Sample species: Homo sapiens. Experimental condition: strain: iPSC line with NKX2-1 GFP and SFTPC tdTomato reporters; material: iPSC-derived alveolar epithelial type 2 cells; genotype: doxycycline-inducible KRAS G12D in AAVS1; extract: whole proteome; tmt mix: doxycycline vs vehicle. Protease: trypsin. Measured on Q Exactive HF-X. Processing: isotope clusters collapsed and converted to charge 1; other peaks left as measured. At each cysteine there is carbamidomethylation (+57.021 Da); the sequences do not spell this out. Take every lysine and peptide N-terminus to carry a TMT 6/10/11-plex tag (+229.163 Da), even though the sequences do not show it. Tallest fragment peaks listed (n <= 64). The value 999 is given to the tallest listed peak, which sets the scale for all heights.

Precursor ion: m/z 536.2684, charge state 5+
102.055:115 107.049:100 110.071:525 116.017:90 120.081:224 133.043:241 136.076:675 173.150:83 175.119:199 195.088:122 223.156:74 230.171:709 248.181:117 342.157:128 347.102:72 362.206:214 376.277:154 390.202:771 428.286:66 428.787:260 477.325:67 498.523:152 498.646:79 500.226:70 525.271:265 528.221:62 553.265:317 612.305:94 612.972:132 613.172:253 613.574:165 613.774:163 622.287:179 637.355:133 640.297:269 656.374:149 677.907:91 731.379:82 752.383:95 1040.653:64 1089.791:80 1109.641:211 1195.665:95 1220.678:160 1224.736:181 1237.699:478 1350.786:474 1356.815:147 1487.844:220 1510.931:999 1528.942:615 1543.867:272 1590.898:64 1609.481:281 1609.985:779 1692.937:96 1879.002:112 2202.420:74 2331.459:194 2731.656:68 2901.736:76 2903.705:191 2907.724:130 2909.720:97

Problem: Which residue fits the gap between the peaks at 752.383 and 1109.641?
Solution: The difference is 357.258, which corresponds to lysine (K) with a TMT 6/10/11-plex tag, residue mass 357.258.

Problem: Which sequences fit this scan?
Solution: CYSCGEFGHIQKDCTK (confidence 99%)

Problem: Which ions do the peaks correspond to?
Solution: 390.20 -> b1, 230.17 -> cleaved tag, 136.08 -> immonium Y, 110.07 -> immonium H, 1237.70 -> y6, 1350.79 -> y7, 553.27 -> b2, 640.30 -> b3, 525.27 -> a2, 133.04 -> immonium C(cam), 120.08 -> immonium F, 1487.84 -> y8, 362.21 -> a1, 1109.64 -> y5, 622.29 -> b3-H2O, 1220.68 -> y6-NH3, 376.28 -> y1, 637.36 -> y3, 342.16 -> int. FGH, 102.06 -> immonium E, 752.38 -> y4, 612.31 -> a3, 347.10 -> int. CGE, 477.33 -> y2

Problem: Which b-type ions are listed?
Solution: b1, b2 and b3.

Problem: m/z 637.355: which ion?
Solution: Identity of m/z 637.355: y3 - the last 3 residues (CTK), charge 1+.

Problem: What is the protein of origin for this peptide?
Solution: CCHC-type zinc finger nucleic acid binding protein (CNBP, P62633), residues 119 to 134.